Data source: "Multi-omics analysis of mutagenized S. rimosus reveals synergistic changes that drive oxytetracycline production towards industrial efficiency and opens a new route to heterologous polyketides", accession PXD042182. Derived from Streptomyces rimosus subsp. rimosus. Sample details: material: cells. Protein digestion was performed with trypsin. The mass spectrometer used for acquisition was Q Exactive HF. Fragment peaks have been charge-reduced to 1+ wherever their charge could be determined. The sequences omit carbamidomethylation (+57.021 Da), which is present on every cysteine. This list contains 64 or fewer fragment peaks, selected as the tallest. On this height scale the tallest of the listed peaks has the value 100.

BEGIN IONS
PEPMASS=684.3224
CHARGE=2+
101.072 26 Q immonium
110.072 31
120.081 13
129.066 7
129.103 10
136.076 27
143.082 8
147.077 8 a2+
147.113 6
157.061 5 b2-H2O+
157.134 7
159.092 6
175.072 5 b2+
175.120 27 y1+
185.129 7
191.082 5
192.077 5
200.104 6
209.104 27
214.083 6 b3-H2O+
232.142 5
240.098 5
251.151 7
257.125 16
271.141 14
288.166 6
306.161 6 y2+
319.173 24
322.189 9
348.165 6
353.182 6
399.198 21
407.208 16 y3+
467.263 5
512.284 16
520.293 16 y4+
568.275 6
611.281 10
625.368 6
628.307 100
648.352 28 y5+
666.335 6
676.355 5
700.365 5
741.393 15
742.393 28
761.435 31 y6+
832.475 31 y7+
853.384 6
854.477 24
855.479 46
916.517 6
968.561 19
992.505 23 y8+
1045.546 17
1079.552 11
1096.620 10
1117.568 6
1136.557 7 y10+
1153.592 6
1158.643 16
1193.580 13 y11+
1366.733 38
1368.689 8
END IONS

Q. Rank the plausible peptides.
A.
* SSGGSCALQLTMR, probability 0.99

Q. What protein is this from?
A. Esterase (SRIMR7_14750, A0ABY3Z4L6), residues 257 to 269.

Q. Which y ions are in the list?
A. y1, y2, y3, y4, y5, y6, y7, y8, y10 and y11.

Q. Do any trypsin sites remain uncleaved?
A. There are none.

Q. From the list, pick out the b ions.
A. b2.